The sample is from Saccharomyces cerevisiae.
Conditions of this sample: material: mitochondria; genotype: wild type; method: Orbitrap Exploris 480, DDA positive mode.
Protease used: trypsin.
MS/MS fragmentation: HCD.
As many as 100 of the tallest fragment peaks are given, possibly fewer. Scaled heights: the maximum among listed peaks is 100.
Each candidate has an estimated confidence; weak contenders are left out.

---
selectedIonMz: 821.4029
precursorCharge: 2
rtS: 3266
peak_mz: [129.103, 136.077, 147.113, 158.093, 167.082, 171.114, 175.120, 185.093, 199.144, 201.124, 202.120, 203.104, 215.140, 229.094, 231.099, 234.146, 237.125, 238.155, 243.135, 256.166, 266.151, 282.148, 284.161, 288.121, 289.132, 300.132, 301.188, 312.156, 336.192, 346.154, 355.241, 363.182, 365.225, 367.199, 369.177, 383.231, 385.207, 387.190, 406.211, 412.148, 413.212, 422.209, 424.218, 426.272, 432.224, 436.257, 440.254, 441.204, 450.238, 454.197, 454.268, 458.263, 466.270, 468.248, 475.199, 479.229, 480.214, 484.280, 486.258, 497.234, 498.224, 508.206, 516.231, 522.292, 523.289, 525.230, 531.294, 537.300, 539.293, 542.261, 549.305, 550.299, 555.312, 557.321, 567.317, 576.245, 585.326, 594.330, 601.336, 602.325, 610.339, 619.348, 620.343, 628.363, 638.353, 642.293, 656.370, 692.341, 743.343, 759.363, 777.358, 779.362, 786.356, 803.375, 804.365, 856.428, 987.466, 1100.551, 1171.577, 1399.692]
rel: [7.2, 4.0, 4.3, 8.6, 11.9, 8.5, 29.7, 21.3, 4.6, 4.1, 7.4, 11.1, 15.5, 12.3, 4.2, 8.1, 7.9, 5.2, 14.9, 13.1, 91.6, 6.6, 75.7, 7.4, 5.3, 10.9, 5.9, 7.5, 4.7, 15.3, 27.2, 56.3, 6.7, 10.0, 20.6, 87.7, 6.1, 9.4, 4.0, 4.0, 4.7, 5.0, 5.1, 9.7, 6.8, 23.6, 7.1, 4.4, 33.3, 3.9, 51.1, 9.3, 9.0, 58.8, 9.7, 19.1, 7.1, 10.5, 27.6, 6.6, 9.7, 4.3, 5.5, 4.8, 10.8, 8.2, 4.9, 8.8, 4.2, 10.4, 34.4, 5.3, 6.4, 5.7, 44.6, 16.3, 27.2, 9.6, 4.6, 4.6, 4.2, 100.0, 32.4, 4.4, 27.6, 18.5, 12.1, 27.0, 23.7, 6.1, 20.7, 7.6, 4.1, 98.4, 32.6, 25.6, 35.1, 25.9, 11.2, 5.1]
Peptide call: LENNALMLTYGGMSK (90%)
Modified residues: none
Elemental formula: C70H116N18O23S2
Calculated mass: 1640.7902 Da
Precursor error: +0.6 ppm
Cleavages seen: 10 of 14
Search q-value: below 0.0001
Organism: Saccharomyces cerevisiae
Neutral mass: 1640.791 Da
Order not shown by the fragments: L1-E2, N3-A5, G12-M13
Peak annotations:
147.11: y1
234.15: y2
422.21: y4
479.23: y5
642.29: y6
743.34: y7
856.43: y8
987.47: y9
1100.55: y10
1399.69: y13
243.14: b2
542.26: b5
129.10: y1-H2O
454.20: b4-NH3
525.23: b5-NH3
215.14: a2
136.08: immonium Y